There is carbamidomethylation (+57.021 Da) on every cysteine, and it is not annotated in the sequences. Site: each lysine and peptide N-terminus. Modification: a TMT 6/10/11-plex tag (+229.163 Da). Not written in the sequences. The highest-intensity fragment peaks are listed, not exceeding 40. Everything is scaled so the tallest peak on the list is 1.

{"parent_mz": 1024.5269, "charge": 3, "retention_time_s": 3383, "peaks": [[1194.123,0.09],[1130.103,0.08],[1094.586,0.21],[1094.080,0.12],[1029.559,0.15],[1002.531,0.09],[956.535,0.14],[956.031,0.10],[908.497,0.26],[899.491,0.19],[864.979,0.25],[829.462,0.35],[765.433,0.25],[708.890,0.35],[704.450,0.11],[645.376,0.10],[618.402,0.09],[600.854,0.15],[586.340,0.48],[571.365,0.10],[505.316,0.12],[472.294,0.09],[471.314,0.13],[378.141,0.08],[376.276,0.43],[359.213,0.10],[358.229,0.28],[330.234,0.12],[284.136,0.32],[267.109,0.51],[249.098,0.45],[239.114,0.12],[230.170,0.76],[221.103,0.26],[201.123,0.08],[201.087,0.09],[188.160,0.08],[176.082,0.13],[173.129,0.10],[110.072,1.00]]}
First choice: QIDQEKSELQASLEEAEASLEHE (90%)
Chemical formula: C124[13C]8H213N31[15N]2O50; Matched intensity: 69%; Bond coverage: 12 of 22; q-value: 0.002; Organism: Mus musculus; Peptide ends: one end was not made by the enzyme; Order taken from the database: Q4-K6, S7-E8, L13-E14, A16-E17, A18-E23
Labelled peaks:
* 110.072 = imm H
* 173.129 = int(SL-CO)
* 201.087 = int(EA)
* 201.123 = int(SL)
* 230.170 = intact tag
* 267.109 = y2-H2O
* 330.234 = a1
* 358.229 = b1
* 471.314 = b2
* 586.340 = b3
* 600.854 = b6++
* 708.890 = b8++
* 765.433 = b9++
* 829.462 = b10++
* 864.979 = b11++
* 899.491 = b12-H2O++
* 908.497 = b12++
* 956.031 = b13-H2O++
* 956.535 = b13-H2O++ 13C
* 1029.559 = b14++
* 1094.080 = b15++
* 1094.586 = b15++ 13C
* 1194.123 = b17++

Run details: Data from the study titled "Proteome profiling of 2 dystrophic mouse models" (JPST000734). Sample species: Mus musculus. Sample details: strain: C57BL/6 background; material: tibialis anterior muscle; health: mixed: healthy and Duchenne muscular dystrophy models; time: 80 weeks of age; multiplexed genotypes: wild type, mdx, mdx52 (3 mice each); fraction: IEF fraction 30. The protease here was trypsin. The spectra come from Q Exactive, and fragmentation was by HCD.